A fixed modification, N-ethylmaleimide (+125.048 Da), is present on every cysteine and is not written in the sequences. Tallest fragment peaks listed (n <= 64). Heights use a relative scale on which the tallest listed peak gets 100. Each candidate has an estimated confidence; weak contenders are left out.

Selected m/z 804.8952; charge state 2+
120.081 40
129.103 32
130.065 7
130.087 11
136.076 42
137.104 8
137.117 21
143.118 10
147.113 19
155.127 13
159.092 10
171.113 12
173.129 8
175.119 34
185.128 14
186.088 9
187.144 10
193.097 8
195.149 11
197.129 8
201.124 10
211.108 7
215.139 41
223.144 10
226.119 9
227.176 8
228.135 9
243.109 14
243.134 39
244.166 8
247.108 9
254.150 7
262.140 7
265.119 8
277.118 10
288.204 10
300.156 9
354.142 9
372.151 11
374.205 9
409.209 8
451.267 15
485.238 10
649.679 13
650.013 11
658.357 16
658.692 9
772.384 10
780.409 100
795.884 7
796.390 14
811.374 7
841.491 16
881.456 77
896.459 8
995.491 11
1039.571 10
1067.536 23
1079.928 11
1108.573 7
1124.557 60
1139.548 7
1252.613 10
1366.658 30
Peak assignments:
y1 +R: 175.12
y2 +I: 288.20
y3 +Y: 451.27
y6 +PTM: 780.41
y7 +T: 881.46
y8 +W: 1067.54
y9 +G: 1124.56
y10 +Q: 1252.61
y12 +GG: 1366.66
b2 +IE: 243.13
b3 +G: 300.16
b5 +GQ: 485.24
b8-H2O: 811.37
a2: 215.14
p-H2O++: 795.88
p-NH3++: 796.39
internal GQ: 186.09
internal GGQ: 243.11
internal EGGQ: 372.15
Imm-Y: 136.08
Imm-W: 159.09
Possible sequences:
1. IEGGQGWTPTMYIR | 0.99
Modified residues: none
Calculated mass: 1607.7766 Da
Bond coverage: 10 of 13
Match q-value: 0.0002
Protein: Glycerol-3-phosphate dehydrogenase (Gpo1, Q7K569)
Protein's organism: Drosophila melanogaster
Stretches of unproven order: I1-E2, P9-M11

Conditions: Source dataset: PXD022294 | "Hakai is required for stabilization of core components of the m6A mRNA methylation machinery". Species: Drosophila melanogaster. Experimental condition: strain: S2R+; material: cells; silac mix: Hakai knockdown (heavy) vs lacZ control knockdown (light), forward. Digested with trypsin. Spectra from Q Exactive Plus, fragmentation method HCD.